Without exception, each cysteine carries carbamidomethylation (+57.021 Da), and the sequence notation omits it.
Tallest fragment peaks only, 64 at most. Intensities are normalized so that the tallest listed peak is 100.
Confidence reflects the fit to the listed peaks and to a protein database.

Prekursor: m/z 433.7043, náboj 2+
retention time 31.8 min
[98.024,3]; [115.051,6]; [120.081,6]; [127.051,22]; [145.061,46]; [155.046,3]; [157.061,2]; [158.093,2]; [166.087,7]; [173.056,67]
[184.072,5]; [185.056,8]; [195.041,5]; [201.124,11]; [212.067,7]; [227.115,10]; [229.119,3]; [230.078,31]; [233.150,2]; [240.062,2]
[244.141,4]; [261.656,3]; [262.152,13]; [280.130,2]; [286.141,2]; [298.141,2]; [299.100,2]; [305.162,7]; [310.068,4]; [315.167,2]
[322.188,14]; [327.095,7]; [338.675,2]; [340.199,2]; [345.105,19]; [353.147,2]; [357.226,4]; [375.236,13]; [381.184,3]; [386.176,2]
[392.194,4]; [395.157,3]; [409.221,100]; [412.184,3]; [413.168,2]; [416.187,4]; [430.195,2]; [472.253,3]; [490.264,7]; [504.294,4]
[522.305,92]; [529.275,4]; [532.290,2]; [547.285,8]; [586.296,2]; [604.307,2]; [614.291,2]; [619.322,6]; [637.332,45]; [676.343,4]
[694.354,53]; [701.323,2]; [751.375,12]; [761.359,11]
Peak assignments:
ion	m/z
y3	409.221
y4	522.305
b2	173.056
y6	694.354
a2	145.061
y5	637.332
b3	230.078
b4	345.105
y2	322.188
y7	751.375
int(LS)	201.124
b4-H2O	327.095
b3-H2O	212.067
y1	166.087
y2-NH3	305.162
y5-H2O	619.322
int(GG)	115.051
immonium F	120.081
int(SR)	244.141
int(LSR)	357.226
y3-NH3	392.194
y4-H2O	504.294
y6-H2O	676.343
int(DL)	229.119
y4++	261.656
b2-H2O	155.046
int(DLSR)	472.253
b7	701.323
int(GDL)	286.141
y6-H2O++	338.675
Best candidate: DGGDLSRF - 99%
PTMs: none
Formula: C36H55N11O14
Mass error: +1.2 ppm
Share of listed intensity explained: 79%
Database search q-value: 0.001
Protein's organism: Homo sapiens
Neutral mass: 865.394 Da
Residues the ladder does not order: none

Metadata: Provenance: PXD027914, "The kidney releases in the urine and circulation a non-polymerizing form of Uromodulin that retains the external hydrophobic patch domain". The sample was taken from Homo sapiens. Sample conditions: method: Orbitrap Fusion Lumos, chymotrypsin digest, EThcD. The peptides result from digestion with chymotrypsin. Acquired with HCD fragmentation.